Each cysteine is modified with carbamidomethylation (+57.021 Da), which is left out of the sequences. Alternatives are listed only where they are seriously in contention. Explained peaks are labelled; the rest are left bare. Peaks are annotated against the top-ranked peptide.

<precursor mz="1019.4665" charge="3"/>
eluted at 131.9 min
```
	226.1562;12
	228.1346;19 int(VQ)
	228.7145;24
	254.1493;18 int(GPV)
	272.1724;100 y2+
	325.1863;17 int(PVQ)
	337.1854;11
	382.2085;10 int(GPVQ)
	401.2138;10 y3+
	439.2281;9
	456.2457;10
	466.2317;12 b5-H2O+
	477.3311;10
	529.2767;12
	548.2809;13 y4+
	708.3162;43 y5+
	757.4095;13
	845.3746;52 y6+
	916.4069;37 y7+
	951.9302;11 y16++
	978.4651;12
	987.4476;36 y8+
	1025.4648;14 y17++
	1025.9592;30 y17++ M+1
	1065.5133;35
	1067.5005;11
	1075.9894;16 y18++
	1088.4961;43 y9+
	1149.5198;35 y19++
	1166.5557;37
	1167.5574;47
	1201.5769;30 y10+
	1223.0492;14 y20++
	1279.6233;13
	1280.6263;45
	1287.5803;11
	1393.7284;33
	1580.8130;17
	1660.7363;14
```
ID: TEGPVQFFTFNEENNTLTAAHCFEPR
Probability: 0.99
Competing matches: none in contention
Mods: only the fixed ones; Chemical formula: C135H194N36O44S; Calculated mass: 3055.3770 Da; Precursor error: +0.2 ppm; Taxon: Caenorhabditis elegans; Measured neutral mass: 3055.378 Da; Stretches of unproven order: T1-Q6, N11-T16, P25-R26

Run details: The material is from Caenorhabditis elegans. The sample: material: whole animals, neuronal proteins labelled by TurboID; genotype: pan-neuronal pkc-1(A160E) gain of function; pan-neuronal TurboID; time: young adult; extract: streptavidin-enriched proteins, total peptides. enzyme=trypsin. Recorded with HCD fragmentation (instrument: Q Exactive HF).